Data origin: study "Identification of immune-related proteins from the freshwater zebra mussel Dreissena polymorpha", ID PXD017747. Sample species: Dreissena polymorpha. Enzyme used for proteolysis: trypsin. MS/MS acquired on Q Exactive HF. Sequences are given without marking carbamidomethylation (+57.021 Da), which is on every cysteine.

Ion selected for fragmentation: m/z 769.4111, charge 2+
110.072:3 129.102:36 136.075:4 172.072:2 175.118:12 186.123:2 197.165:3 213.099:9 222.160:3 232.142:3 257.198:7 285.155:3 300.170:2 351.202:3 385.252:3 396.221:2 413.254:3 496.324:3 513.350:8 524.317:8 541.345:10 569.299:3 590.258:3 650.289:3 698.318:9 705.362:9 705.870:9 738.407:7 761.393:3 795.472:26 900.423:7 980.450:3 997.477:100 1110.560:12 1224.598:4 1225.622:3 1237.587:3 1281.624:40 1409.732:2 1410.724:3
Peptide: KKGNLPSITCTYR (almost certain, 99%)
PTMs: only the fixed ones; Molecular formula: C66H112N20O20S; Calculated mass: 1536.8082 Da; Precursor mass error: -0.4 ppm; Share of listed intensity explained: 65%; Cleavages seen: 7 of 12; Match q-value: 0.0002; Protein: Secreted protein (DPMN_123999, A0A9D4GVC5); Protein's organism: Dreissena polymorpha; Measured neutral mass: 1536.808 Da
Explained peaks: 175.118: y1 | 900.423: y7 | 997.477: y8 | 1110.560: y9 | 1224.598: y10 | 1281.624: y11 | 705.362: y12²⁺ | 257.198: b2 | 541.345: b5 | 980.450: y8-NH3 | 524.317: b5-NH3 | 513.350: a5 | 172.072: int. GN | 186.123: int. KG | 285.155: int. GNL | 413.254: int. KGNL | 136.075: imm. Y | 705.870: y12²⁺ iso1